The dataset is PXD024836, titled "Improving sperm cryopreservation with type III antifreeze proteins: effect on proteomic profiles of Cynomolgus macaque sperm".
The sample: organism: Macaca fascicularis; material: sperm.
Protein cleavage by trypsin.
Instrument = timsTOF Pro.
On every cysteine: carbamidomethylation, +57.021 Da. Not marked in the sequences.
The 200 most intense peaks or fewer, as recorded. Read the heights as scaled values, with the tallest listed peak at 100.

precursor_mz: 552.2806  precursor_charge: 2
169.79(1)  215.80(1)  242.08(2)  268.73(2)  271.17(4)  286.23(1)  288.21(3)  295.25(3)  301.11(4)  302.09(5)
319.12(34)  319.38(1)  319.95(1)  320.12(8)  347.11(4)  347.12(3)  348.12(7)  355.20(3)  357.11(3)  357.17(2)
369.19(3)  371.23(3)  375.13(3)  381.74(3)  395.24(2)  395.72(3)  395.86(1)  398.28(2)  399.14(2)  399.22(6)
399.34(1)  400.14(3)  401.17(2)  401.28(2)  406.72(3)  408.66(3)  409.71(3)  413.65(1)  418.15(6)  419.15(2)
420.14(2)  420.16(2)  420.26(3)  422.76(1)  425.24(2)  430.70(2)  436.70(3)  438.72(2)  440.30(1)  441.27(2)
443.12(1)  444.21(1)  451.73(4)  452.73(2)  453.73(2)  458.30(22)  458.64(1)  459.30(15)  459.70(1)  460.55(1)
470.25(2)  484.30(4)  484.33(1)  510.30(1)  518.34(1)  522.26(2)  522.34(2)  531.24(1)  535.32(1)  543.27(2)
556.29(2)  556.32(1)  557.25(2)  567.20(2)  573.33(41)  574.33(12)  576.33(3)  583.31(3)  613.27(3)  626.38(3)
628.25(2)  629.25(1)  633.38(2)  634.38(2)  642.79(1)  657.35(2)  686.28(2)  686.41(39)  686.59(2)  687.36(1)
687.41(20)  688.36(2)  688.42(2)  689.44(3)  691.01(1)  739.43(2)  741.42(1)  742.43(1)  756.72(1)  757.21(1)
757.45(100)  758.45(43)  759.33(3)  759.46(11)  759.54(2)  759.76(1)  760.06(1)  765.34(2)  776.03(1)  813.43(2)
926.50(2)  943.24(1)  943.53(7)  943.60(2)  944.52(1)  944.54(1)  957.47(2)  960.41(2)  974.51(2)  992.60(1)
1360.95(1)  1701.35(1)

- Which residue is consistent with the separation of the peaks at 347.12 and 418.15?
  The spacing of 71.03 matches alanine (A), whose residue mass is 71.04.

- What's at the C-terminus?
  Arginine, written R.

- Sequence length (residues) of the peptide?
  Residues: 9.

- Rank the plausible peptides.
  #1 CWALDGLLR	confident

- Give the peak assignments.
  - y(2)-NH3+, 271.17
- y(2)+, 288.21
- a(2)+, 319.12
- a(2)+ M+1, 320.12
- b(2)+, 347.12
- internal-ALDG, 357.17
- internal-LDGL, 399.22
- b(3)-H2O+, 400.14
- y(3)+, 401.28
- b(3)+, 418.15
- y(4)-NH3+, 441.27
- y(4)+, 458.30
- b(4)+, 531.24
- p-H2O++, 543.27
- y(5)-NH3+, 556.32
- y(5)+, 573.33
- y(5)+ M+1, 574.33
- b(5)-H2O+, 628.25
- b(5)-H2O+ M+1, 629.25
- y(6)+, 686.41
- y(6)+ M+1, 687.41
- y(6)+ M+2, 688.42
- y(7)-H2O+, 739.43
- y(7)+, 757.45
- y(7)+ M+1, 758.45
- y(8)-NH3+, 926.50
- y(8)+, 943.53
- y(8)+ M+1, 944.54